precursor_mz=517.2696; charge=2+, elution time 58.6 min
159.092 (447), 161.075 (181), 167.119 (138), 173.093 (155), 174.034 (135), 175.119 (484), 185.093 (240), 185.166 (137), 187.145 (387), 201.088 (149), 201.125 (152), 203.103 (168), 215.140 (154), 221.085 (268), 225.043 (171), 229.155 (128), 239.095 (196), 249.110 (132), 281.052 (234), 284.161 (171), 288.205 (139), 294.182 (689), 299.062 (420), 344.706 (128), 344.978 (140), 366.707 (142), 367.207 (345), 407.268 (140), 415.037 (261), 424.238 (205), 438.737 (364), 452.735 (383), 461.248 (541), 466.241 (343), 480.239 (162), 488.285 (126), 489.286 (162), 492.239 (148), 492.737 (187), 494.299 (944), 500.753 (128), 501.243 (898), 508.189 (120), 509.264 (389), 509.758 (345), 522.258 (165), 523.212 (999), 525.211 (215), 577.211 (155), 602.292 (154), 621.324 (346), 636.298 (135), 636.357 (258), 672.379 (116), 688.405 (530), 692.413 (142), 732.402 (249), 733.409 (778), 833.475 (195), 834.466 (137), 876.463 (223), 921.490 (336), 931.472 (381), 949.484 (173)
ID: EATPFEALR
Certainty: high, 90%
Error: +0.6 ppm
Explained intensity: 8%
Bonds covered: 5 of 8
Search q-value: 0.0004
Stretches of unproven order: E1-A2, P4-F5, E6-A7
Peaks accounted for: y1 (175.119) | y6 (732.402) | a2 (173.093) | b2 (201.088) | y6²⁺ (366.707) | y2 (288.205) | y4 (488.285)

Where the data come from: The sample derives from Chlamydomonas reinhardtii. Mildly lysed cells crosslinked with DMTMM, thylakoids purified and separated by BN-PAGE; LHL4 bands excised, re-crosslinked, in-gel digested; 180 min LC gradient, Orbitrap Exploris 480, stepped HCD, charge 3-8. Enzymatic digestion was performed using trypsin. For these measurements the instrument was Orbitrap Exploris 480.